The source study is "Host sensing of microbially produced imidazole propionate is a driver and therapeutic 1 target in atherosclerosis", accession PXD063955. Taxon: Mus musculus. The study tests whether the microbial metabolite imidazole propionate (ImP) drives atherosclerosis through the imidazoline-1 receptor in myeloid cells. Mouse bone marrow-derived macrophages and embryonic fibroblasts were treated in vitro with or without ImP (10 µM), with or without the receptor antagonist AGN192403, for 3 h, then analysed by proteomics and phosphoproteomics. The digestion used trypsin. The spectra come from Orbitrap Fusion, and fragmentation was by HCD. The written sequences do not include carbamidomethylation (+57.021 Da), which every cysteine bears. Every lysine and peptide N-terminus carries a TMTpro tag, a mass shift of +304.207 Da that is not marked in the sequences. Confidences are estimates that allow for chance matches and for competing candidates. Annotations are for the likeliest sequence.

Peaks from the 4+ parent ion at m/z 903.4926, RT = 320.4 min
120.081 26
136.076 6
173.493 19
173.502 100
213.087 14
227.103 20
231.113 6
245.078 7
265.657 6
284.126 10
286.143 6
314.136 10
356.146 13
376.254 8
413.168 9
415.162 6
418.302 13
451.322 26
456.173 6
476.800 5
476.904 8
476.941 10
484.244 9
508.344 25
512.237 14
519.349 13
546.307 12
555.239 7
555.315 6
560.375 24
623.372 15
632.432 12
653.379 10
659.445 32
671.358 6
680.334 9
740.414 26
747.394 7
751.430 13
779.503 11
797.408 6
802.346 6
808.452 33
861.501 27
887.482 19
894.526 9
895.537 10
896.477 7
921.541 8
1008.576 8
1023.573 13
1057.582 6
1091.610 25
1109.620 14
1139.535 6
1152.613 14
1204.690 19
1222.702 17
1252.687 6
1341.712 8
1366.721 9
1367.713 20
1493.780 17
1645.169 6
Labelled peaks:
- 120.081: immonium F
- 227.103: int PE
- 286.143: int EGV
- 314.136: int PES
- 356.146: int PEE
- 376.254: b1
- 413.168: int PEEG
- 451.322: y1
- 508.344: y2
- 512.237: int PEEGV
- 560.375: b3
- 623.372: y3
- 659.445: b4
- 747.394: y12^2+
- 751.430: y4
- 808.452: y5
- 861.501: b6
- 887.482: y15-17^2+
- 921.541: y6
- 1008.576: b7
- 1091.610: b8-18
- 1109.620: b8
- 1204.690: b9-18
- 1222.702: b9
- 1366.721: y24-18^2+
- 1493.780: y12
Putative peptide: AALVSDFTLPEEGVSVVVPESSTALGQDGK, 0.90
Chemical formula: C147[13C]14H262N34[15N]4O54
Theoretical neutral mass: 3609.9275 Da
Mass error: +3.8 ppm
Intensity explained: 50%
Bond coverage: 14 of 29
Protein: A-kinase anchor protein 13 (Akap13, E9Q394)
Organism: Mus musculus
Neutral mass: 3609.941 Da
Likely also present: LTIFDEEVDPDAGLFSSDK (3+, m/z 902.81): b2 519.349, b3 632.432, y3 653.379, y4 740.414, b4 779.503, b5 894.526, b6 1023.573, b7 1152.613